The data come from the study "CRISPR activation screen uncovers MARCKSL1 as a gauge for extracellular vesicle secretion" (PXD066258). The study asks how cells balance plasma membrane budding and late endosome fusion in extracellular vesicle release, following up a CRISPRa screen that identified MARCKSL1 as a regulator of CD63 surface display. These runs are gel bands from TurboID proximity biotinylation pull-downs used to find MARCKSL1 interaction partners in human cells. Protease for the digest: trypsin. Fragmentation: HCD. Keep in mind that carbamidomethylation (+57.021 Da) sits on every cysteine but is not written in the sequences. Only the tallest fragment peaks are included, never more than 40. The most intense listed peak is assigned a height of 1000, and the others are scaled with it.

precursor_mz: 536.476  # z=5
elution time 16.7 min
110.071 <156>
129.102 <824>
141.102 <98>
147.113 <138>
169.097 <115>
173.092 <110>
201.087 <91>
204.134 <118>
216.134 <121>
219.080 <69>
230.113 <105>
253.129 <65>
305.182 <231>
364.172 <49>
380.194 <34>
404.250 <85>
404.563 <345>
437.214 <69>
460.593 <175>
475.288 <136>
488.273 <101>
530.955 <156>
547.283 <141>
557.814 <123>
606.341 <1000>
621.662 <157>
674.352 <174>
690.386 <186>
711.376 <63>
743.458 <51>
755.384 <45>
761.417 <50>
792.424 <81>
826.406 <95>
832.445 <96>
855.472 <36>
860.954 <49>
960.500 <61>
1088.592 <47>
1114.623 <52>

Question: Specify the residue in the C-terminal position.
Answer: Lysine (K).

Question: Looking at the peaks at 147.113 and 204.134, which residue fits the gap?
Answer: The distance between the peaks is 57.021, which fits the residue mass of glycine (G), 57.021.

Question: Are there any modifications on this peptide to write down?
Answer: No modification to report.

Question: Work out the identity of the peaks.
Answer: 147.113 is y1 +K; 204.134 is y2 +G; 305.182 is y3 +T; 404.250 is y4 +V; 475.288 is y5 +A; 832.445 is y8 +EDI; 960.500 is y9 +Q; 1088.592 is y10 +K; 792.424 is y15++; 860.954 is y16++ +H; 621.662 is y18+++ +AA; 674.352 is y20+++ +SA; 216.134 is b2 +SK; 129.102 is y1-H2O; 364.172 is b8-H2O++; 230.113 is int SAA; 110.071 is Imm-H

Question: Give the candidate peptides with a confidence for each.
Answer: SKAEGGQSAAAHSAHTVKQEDIAVTGK
Confidence: 0.99